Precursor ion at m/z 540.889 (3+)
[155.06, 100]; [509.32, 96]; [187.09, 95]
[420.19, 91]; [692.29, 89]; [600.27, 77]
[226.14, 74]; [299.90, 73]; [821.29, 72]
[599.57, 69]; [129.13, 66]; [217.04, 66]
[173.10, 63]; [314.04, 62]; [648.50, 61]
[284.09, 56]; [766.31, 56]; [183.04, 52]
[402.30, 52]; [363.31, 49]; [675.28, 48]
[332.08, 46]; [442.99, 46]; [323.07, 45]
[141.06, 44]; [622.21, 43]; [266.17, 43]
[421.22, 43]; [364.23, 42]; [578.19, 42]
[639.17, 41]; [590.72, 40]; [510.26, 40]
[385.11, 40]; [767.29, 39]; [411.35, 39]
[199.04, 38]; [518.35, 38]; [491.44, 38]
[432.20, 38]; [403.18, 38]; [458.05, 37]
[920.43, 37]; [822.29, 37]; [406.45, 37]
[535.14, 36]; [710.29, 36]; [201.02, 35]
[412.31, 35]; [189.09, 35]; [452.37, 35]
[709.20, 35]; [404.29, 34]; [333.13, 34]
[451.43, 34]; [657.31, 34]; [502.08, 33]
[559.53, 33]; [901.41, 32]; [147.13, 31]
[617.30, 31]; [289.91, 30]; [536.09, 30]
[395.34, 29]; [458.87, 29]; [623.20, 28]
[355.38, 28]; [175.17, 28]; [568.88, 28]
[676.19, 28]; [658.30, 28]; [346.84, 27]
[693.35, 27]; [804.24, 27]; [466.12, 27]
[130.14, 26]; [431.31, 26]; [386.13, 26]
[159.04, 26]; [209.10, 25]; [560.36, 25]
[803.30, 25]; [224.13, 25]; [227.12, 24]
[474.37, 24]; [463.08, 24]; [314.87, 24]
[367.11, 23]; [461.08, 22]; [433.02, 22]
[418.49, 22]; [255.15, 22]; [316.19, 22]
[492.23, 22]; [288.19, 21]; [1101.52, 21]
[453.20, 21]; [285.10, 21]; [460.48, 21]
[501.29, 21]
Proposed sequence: EAADTDVENS(+79.97)PQHK
Match probability: 0.98
Other possibilities: none in contention
Monoisotopic mass: 1619.6465 Da
Explained intensity: 16%
Source protein: PIN2/TERF1-interacting telomerase inhibitor 1 (Pinx1, Q9CZX5)
Taxon: Mus musculus
Assignments:
ion	m/z
y4	509.32
y1-H2O	129.13
a2	173.10
y2	284.09
y11^2	675.28
y2-H2O	266.17
y4 isotope	510.26
prec-H2O^3	535.14
b2	201.02
y1	147.13
y10-H3PO4^2	568.88
y6-H3PO4^2	346.84
y12^3	474.37
y4^2 or b3-NH3	255.15
y7^2	460.48

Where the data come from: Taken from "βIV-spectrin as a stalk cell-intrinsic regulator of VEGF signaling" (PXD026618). The sample originates from Mus musculus. Sample conditions: material: endothelial cells; extract: phosphopeptide enrichment, TiO2. The instrument used was Orbitrap Fusion Lumos. Expect fragment mass errors of up to 0.5 m/z.